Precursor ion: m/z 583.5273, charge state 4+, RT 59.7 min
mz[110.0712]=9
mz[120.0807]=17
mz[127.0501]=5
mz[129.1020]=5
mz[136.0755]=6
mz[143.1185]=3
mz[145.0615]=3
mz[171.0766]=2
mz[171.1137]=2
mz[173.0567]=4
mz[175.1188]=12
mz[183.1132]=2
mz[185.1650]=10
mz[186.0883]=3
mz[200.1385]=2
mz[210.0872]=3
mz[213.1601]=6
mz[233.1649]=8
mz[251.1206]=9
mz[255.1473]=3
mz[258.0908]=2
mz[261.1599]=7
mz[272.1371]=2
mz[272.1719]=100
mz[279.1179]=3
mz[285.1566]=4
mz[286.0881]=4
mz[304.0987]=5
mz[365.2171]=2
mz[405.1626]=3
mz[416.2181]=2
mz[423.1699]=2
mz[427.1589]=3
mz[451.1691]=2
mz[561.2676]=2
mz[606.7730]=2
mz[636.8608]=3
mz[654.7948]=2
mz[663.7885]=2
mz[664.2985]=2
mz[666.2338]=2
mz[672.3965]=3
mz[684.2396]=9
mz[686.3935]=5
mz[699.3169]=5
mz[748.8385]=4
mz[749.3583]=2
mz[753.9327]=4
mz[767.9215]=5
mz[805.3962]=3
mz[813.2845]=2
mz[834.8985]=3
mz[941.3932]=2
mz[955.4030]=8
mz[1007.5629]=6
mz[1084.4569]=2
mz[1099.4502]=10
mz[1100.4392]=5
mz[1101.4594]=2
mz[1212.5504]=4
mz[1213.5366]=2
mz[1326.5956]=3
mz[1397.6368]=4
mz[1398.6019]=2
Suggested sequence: GDMFLVANLGTKEPC[Carbamidomethyl]HSSDPR
Probability correct: 0.99
Formula: C98H155N29O33S2 | Matched intensity: 67% | Species: Homo sapiens | Stretches of unproven order: G1-D2, L5-V6, A7-T11, P14-H16, S17-D19
What each peak is: 110.0712 (imm(H)), 120.0807 (imm(F)), 143.1185 (internal-VA-CO), 145.0615 (a2), 171.1137 (internal-VA), 173.0567 (b2), 175.1188 (y1), 185.1650 (internal-LV-CO), 186.0883 (internal-AN), 213.1601 (internal-LV), 233.1649 (internal-FL-CO), 251.1206 (internal-MF-CO), 255.1473 (y2-NH3), 258.0908 (internal-PC[Carbamidomethyl]), 261.1599 (internal-FL), 272.1719 (y2), 279.1179 (internal-MF), 285.1566 (internal-VAN), 286.0881 (b3-H2O), 304.0987 (b3), 416.2181 (internal-GTKE), 423.1699 (a4), 427.1589 (internal-HSSD), 451.1691 (b4), 561.2676 (y5), 606.7730 (y10²⁺), 834.8985 (y15²⁺), 955.4030 (y8), 1084.4569 (y9), 1212.5504 (y10)

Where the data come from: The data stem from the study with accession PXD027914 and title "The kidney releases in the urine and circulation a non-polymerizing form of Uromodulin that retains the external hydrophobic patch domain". The sample was sourced from Homo sapiens. Sample conditions: material: urine; method: Orbitrap Exploris 480, FAIMS 3 compensation voltages, 180 min gradient. Enzyme used for proteolysis: trypsin. Peptides were fragmented with HCD.